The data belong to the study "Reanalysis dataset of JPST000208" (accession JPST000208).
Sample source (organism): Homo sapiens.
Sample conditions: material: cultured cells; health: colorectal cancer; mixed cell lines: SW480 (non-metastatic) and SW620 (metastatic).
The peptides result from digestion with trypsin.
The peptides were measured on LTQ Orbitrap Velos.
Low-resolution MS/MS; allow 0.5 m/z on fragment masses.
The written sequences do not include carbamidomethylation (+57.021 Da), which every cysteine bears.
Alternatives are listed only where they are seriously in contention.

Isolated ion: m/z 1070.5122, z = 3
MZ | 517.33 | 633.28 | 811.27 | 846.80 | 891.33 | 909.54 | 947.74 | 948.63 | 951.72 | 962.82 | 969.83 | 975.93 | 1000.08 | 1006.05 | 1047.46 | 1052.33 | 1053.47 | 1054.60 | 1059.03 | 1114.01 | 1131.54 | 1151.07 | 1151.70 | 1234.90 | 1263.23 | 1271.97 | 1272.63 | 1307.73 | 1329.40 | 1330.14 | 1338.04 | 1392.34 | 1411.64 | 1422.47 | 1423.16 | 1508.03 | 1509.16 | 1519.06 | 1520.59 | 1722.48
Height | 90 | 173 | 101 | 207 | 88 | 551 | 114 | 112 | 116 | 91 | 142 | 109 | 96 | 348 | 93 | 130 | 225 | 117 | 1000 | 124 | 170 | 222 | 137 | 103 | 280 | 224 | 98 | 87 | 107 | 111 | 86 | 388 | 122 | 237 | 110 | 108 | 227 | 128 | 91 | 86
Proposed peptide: GHGDSVDQLCWHPSNPDLFVTASGDKTIR
How sure: fairly high
Formula: C138H209N41O46S
Theoretical neutral mass: 3208.4996 Da
Error: +4.7 ppm
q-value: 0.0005
Protein: THO complex subunit 3 (THOC3, Q96J01)
Location: 97-125
Precursor neutral mass: 3208.515 Da
Order not shown by the fragments: G1-H2, G3-D4, S5-V6, Q8-L9, C10-H12, P13-D17, L18-F19, T21-D25, K26-R29
Fragment matches:
517.33	y4
1047.46	y10
1307.73	y12
1151.07	y20^2
1271.97	y22^2
1329.40	y23^2
1422.47	y25^2
1006.05	y27^3
1392.34	b12
1131.54	b20^2
909.54	b9 or y17^2